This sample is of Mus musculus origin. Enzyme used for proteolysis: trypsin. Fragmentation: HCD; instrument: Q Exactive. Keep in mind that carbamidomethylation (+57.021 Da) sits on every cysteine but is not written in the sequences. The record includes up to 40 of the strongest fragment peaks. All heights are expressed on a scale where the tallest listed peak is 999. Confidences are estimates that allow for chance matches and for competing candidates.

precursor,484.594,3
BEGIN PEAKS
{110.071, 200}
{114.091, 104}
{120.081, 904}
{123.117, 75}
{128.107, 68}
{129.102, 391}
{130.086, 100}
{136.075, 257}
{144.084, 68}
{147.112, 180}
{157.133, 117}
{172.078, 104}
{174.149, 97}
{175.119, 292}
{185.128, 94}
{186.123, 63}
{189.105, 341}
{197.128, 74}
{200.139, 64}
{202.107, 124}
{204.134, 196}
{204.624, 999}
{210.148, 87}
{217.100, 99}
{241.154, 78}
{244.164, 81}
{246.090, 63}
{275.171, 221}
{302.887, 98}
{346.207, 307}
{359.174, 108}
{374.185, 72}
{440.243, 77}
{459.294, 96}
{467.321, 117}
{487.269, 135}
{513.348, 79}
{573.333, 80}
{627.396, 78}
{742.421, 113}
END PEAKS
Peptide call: KNMLFSGTNIAAGK
Estimated confidence: confident, 99%
Modifications: none; Elemental formula: C63H106N18O19S; Calculated monoisotopic mass: 1450.7602 Da; Explained intensity: 41%; Bonds covered: 8 of 13; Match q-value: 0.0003; Measured neutral mass: 1450.760 Da; Order not fixed by the main ion series: K1-M3, F5-T8
Marked peaks:
* 147.112 = y1
* 204.134 = y2
* 275.171 = y3
* 346.207 = y4
* 459.294 = y5
* 573.333 = y6
* 374.185 = b3
* 487.269 = b4
* 129.102 = y1-H2O
* 130.086 = y1-NH3
* 186.123 = y2-H2O
* 359.174 = internal-NML
* 120.081 = F immonium